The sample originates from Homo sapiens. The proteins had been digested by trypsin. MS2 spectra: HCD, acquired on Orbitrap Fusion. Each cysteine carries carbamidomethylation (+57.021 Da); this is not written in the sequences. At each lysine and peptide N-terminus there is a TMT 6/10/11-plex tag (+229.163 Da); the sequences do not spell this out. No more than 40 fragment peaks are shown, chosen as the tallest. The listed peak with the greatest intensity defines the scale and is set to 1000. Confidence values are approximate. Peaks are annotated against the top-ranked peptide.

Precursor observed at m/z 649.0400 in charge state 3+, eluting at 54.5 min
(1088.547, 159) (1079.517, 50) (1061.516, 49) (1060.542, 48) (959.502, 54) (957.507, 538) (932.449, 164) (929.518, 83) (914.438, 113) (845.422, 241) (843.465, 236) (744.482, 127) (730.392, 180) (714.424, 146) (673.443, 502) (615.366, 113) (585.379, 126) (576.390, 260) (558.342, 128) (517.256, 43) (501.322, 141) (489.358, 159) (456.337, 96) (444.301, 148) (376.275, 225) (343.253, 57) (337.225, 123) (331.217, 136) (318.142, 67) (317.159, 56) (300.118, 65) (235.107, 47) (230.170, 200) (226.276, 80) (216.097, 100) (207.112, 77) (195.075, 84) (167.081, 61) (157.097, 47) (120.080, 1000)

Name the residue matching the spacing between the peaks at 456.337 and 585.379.
For a gap of 129.042, the match is glutamate (E), with residue mass 129.043.

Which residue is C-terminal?
Lysine (K)

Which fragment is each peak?
y_1 +K	376.275
y_2 +L	489.358
y_3 +S	576.390
y_4 +P	673.443
y_4²⁺	337.225
y_5 +A	744.482
b_1 +L	343.253
b_2 +I	456.337
b_3 +E	585.379
b_4 +E	714.424
b_5 +E	843.465
b_6 +N	957.507
b_7 +M	1088.547
a_6	929.518
whole tag	230.170

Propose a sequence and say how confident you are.
LIEEENMLAPSLK
Match confidence: secure, 99%